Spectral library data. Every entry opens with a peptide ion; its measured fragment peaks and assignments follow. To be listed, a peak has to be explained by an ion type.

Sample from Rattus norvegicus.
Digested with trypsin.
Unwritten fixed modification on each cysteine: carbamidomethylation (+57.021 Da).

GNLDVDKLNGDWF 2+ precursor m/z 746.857
120.081 40 Imm-F
155.045 18 b2-NH3
159.092 100 Imm-W
166.086 18 y1
172.072 67 b2
187.107 4 DV-CO internal
215.103 5 DV internal
228.134 5 NL internal
229.118 6 LD internal
244.129 9 DK internal
268.129 4 b3-NH3
285.156 5 b3
287.099 4 NGD internal
352.165 6 y2
383.156 10 b4-NH3
400.181 8 b4
499.250 4 b5
742.370 4 b7
Confidence in the match: confident, 99%

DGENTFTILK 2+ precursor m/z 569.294
102.055 100 Imm-E
120.081 97 Imm-F
129.102 78 y1-H2O
130.086 56 y1-NH3
145.061 47 a2
147.113 78 y1
159.077 16 GE-CO internal
173.056 47 b2
187.072 25 GE internal
216.098 18 NT internal
221.128 11 TF-CO internal
231.113 14 TF-H2O internal
249.123 17 TF internal
260.197 47 y2
284.088 12 b3-H2O
302.099 11 b3
332.161 17 TFT-H2O internal
350.171 11 TFT internal
373.280 17 y3
464.214 11 NTFT internal
474.329 22 y4
621.397 15 y5
722.441 15 y6
836.486 13 y7
Confidence in the match: confident, 99%

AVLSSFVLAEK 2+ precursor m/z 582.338
120.081 39 Imm-F
129.102 23 y1-H2O
130.086 9 y1-NH3
143.118 100 a2
147.113 16 y1
171.113 48 b2
173.129 9 LS-CO internal
183.113 8 LS-H2O internal
185.129 6 LA internal
185.165 6 VL-CO internal
201.124 16 LS internal
213.160 3 VL internal
235.107 9 SF internal
258.145 7 y2-H2O
276.155 7 y2
284.197 4 b3
304.129 11 SSF-H2O internal
322.140 9 SSF internal
334.177 8 SFV internal
347.193 22 y3
421.209 10 SSFV internal
460.277 14 y4
559.344 6 y5
706.413 6 y6
793.443 6 y7
880.476 17 y8
993.562 8 y9
Confidence in the match: confident, 99%

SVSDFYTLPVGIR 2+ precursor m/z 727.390
120.081 60 Imm-F
136.076 24 Imm-Y
159.113 100 a2
175.119 20 y1
187.108 39 b2
203.066 9 SD internal
350.134 12 SDF internal
524.320 9 y5-NH3
541.346 44 y5
654.428 18 y6
755.476 36 y7
918.540 40 y8
1065.607 14 y9
1267.667 20 y11
Confidence in the match: confident, 99%